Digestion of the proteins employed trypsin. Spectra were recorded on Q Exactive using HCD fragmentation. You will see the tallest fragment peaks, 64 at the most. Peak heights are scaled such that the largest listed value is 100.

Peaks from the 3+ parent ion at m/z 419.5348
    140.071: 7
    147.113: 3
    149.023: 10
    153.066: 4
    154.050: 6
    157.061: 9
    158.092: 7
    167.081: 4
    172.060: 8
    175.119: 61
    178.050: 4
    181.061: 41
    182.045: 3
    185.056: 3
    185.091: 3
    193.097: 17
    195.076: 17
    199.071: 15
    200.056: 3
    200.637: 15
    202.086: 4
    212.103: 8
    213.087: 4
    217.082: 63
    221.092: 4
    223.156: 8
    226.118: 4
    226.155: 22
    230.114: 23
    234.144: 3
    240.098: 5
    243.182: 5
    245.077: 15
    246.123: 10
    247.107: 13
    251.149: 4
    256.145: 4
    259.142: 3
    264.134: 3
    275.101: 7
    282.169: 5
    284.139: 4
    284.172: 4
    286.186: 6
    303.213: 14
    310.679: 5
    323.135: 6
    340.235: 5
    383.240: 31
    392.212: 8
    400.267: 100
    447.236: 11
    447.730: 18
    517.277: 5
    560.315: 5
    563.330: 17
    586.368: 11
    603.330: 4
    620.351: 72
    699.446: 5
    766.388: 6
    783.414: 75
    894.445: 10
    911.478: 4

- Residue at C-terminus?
  R = arginine.

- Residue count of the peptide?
  It has 10 residues.

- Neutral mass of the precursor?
  Result 1255.583 Da; calc: (m/z − 1.00728) × 3.

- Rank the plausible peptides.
  1. DETQYGYPKR: confident

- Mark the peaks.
  175.119: y1+, 303.213: y2+, 400.267: y3+, 200.637: y3++, 563.330: y4+, 282.169: y4++, 620.351: y5+, 310.679: y5++, 783.414: y6+, 392.212: y6++, 911.478: y7+, 245.077: b2+, 158.092: y1-NH3+, 286.186: y2-NH3+, 383.240: y3-NH3+, 603.330: y5-NH3+, 766.388: y6-NH3+, 894.445: y7-NH3+, 447.730: y7-NH3++, 217.082: a2+, 193.097: internal YG-CO, 212.103: internal TQ-H2O, 221.092: internal YG, 226.155: internal PK, 230.114: internal TQ